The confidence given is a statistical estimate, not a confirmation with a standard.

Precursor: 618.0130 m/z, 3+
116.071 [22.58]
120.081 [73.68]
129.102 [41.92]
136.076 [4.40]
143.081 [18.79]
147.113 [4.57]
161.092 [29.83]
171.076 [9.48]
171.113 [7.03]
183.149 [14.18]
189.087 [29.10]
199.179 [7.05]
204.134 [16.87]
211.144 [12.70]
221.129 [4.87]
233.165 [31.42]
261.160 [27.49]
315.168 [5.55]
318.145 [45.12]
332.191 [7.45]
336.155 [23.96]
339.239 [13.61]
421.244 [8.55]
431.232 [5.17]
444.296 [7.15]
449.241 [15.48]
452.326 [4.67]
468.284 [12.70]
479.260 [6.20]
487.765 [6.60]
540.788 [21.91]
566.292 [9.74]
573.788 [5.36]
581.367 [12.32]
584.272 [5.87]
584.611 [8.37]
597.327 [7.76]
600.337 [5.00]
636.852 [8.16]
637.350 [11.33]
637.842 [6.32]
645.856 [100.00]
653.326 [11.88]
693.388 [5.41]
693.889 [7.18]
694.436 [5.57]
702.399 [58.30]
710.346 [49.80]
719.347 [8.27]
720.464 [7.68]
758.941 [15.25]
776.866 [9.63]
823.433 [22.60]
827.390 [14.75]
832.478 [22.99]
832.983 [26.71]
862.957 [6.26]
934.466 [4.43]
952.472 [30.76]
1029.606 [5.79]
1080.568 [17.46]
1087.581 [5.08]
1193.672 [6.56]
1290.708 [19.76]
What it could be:
* STFILPLKELGSSFQGK: almost certain, 99%
Modifications: none | Monoisotopic mass: 1851.0142 Da | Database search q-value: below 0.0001 | Observed mass: 1851.017 Da | Order taken from the database: S1-T2
Peak identities: y12++ at 645.86, imm F at 120.08, y13++ at 702.40, y7+ at 710.35, b3-H2O+ at 318.15, y1-H2O+ at 129.10, internal FI-CO at 233.17, y9+ at 952.47, a2+ at 161.09, b2+ at 189.09, internal FI at 261.16, y15++ isotope at 832.98, b3+ at 336.16, y15++ at 832.48, y8+ at 823.43, y10++ at 540.79, y12+ at 1290.71, y10+ at 1080.57, y2+ at 204.13, b4+ at 449.24, y14++ at 758.94, internal LP-CO at 183.15, internal PLK at 339.24, internal LP at 211.14, internal PLKE at 468.28, internal PLKEL at 581.37, y6+ at 653.33, y12-NH3++ at 637.35, y5+ at 566.29, b2-H2O+ at 171.08, a4+ at 421.24, y12-H2O++ at 636.85, y11++ at 597.33, y3+ at 332.19, y13-NH3++ at 693.89, internal LG at 171.11, y4+ at 479.26, b9+ at 1029.61, y3-NH3+ at 315.17, y13-H2O++ at 693.39, b4-H2O+ at 431.23, internal LPLK at 452.33, y1+ at 147.11, y9-H2O+ at 934.47

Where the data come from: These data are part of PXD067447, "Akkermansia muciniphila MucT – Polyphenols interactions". The sample is from Akkermansia muciniphila ATCC BAA-835. Sample details: strain: MucT (ATCC BAA-835); material: cells; medium: basal medium; treatment: vehicle control; time: 12 h. Digestion protease: trypsin. Note that the data were acquired on Orbitrap Exploris 480 with HCD fragmentation.